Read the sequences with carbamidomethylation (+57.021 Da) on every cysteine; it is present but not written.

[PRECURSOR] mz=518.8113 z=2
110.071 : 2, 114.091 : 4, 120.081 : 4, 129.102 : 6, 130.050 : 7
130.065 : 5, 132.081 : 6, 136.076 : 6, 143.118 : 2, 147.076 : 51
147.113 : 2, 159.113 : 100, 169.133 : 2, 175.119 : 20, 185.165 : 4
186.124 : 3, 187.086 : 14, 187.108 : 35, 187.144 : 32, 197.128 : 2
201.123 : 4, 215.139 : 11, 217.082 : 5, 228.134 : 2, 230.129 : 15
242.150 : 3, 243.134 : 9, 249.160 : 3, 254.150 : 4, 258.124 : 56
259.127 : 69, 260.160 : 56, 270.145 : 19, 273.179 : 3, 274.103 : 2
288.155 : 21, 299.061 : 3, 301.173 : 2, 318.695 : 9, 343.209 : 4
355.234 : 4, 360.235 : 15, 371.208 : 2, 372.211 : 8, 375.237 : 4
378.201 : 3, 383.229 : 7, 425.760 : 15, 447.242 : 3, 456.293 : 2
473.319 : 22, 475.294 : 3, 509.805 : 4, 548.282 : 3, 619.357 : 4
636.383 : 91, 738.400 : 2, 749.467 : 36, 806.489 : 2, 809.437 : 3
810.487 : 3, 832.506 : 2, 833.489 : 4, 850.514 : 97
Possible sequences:
1) SVTIYLGKR (99%)
PTMs: none
Molecular formula: C47H81N13O13
Calculated monoisotopic mass: 1035.6077 Da
Precursor mass error: +0.4 ppm
Intensity explained: 67%
Bonds covered: 7 of 8
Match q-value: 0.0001
Protein's organism: Bos taurus
Measured neutral mass: 1035.608 Da
What each peak is: 136.08 (immonium Y), 159.11 (a2), 175.12 (y1), 186.12 (internal-GK), 187.11 (b2), 187.14 (internal-TI-CO), 197.13 (internal-TI-H2O), 201.12 (internal-VT), 215.14 (internal-TI), 260.16 (a3), 270.15 (b3-H2O), 288.16 (b3), 318.70 (y5++), 343.21 (y3-NH3), 360.24 (y3), 375.24 (y6++), 378.20 (internal-TIY), 383.23 (b4-H2O), 425.76 (y7++), 456.29 (y4-NH3), 473.32 (y4), 475.29 (y8++), 509.81 (p-H2O++), 619.36 (y5-NH3), 636.38 (y5), 749.47 (y6), 832.51 (y7-H2O), 833.49 (y7-NH3), 850.51 (y7)

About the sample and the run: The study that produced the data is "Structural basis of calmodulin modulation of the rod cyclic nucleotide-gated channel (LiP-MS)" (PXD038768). Derived from Bos taurus. Recorded for this sample: material: rod outer segment membranes. Proteins were proteolysed with trypsin. Precursors were fragmented using HCD; instrument: Orbitrap Exploris 480.